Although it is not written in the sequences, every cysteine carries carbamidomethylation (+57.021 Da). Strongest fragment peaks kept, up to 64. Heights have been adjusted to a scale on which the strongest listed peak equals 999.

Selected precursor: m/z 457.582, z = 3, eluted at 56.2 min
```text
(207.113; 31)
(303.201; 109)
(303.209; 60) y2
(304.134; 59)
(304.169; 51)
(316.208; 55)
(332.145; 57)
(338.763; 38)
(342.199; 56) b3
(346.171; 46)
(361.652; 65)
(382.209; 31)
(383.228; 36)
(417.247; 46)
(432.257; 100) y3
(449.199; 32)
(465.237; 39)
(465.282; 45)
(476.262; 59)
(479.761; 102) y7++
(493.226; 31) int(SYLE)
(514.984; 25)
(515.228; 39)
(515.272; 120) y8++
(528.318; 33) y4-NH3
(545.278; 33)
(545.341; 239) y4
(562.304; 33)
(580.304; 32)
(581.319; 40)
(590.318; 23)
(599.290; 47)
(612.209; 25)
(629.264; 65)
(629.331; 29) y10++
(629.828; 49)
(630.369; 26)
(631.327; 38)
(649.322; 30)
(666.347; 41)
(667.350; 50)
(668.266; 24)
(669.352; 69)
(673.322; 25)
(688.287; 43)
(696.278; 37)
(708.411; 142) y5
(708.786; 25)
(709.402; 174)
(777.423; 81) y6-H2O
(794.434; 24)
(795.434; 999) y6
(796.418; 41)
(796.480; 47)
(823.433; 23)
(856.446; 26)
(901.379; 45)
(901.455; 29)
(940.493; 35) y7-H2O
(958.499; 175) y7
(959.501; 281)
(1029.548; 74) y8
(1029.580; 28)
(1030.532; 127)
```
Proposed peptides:
  LDLAYSYLERK (very high)
Share of listed intensity explained: 48%

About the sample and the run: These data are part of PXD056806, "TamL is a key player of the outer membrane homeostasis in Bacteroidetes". Material from Flavobacterium johnsoniae was analysed. Conditions of this sample: medium: CYE medium. Cleaved with trypsin. MS/MS acquired on timsTOF Pro.